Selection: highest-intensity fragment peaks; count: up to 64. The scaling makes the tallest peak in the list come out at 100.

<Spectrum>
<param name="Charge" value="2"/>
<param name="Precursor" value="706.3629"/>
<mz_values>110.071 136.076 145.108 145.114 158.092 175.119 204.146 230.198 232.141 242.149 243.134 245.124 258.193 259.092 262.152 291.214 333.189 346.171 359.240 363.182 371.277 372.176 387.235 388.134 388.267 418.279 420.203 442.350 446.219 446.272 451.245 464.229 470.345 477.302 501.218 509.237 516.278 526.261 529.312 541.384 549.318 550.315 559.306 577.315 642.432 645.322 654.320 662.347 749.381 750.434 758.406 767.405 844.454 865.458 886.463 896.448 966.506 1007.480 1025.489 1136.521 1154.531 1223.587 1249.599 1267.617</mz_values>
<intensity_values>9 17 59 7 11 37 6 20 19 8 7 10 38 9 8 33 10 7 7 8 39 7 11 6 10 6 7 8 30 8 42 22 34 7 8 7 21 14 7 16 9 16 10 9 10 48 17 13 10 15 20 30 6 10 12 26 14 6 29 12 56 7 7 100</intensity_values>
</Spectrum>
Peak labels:
175.119,y1
262.152,y2
526.261,y4
654.320,y5
767.405,y6
896.448,y7
1025.489,y8
1154.531,y9
258.193,b1
387.235,b2
516.278,b3
645.322,b4
758.406,b5
886.463,b6
158.092,y1-NH3
245.124,y2-NH3
346.171,y3-NH3
509.237,y4-NH3
1007.480,y8-H2O
1136.521,y9-H2O
230.198,a1
359.240,a2
242.149,internal IQ
243.134,internal EI
259.092,internal EE
372.176,internal EEI
388.134,internal EEE
501.218,internal EEEI
136.076,immonium Y
145.108,tag ion
Possible sequences: {"(+144.10)-LEEEIQYTSR": "99%"}
Molecular formula: C58[13C]3H98N15[15N]O22
Calculated monoisotopic mass: 1410.7113 Da
Matched intensity: 50%
Cleavages seen: 8 of 9

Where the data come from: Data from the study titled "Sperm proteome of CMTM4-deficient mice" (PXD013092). The origin of the sample is Mus musculus. Recorded for this sample: material: sperm; itraq mix: Cmtm4 knockout and wild type. Protease for the digest: trypsin. MS/MS acquired on Q Exactive.